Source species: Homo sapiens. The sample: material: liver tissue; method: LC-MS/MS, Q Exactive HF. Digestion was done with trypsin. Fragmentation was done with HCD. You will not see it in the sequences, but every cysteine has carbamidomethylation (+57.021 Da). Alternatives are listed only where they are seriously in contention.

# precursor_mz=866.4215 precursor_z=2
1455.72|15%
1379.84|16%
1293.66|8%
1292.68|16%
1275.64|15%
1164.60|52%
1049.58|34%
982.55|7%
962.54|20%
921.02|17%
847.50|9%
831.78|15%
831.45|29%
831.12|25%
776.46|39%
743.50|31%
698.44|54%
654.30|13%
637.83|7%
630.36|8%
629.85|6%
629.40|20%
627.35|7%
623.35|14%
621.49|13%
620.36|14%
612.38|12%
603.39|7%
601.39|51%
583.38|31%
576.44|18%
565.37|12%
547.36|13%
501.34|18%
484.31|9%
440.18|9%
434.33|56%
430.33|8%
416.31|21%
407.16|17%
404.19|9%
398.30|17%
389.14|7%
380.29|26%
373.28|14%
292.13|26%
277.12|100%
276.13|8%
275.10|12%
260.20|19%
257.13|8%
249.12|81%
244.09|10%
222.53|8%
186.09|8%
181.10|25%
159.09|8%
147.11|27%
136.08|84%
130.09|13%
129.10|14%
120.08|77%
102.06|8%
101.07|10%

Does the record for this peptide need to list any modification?
None.

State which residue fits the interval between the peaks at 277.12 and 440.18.
Taking the difference yields 163.06, in agreement with tyrosine (Y), residue mass 163.06.

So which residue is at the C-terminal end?
It is lysine (K).

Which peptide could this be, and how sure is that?
FEYQDSWFQQLLK, secure

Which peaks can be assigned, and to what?
m/z 101.07: immonium Q
m/z 102.06: immonium E
m/z 120.08: immonium F
m/z 129.10: y1-H2O+
m/z 130.09: y1-NH3+
m/z 136.08: immonium Y
m/z 147.11: y1+
m/z 159.09: immonium W
m/z 244.09: QD internal
m/z 249.12: a2+
m/z 257.13: QQ internal
m/z 260.20: y2+
m/z 276.13: FQ internal
m/z 277.12: b2+
m/z 292.13: YQ internal
m/z 373.28: y3+
m/z 389.14: DSW internal
m/z 404.19: FQQ internal
m/z 407.16: YQD internal
m/z 440.18: b3+
m/z 484.31: y4-NH3+
m/z 501.34: y4+
m/z 612.38: y5-NH3+
m/z 629.40: y5+
m/z 637.83: y10-H2O++
m/z 776.46: y6+
m/z 962.54: y7+
m/z 1049.58: y8+
m/z 1164.60: y9+
m/z 1275.64: y10-NH3+
m/z 1292.68: y10+
m/z 1455.72: y11+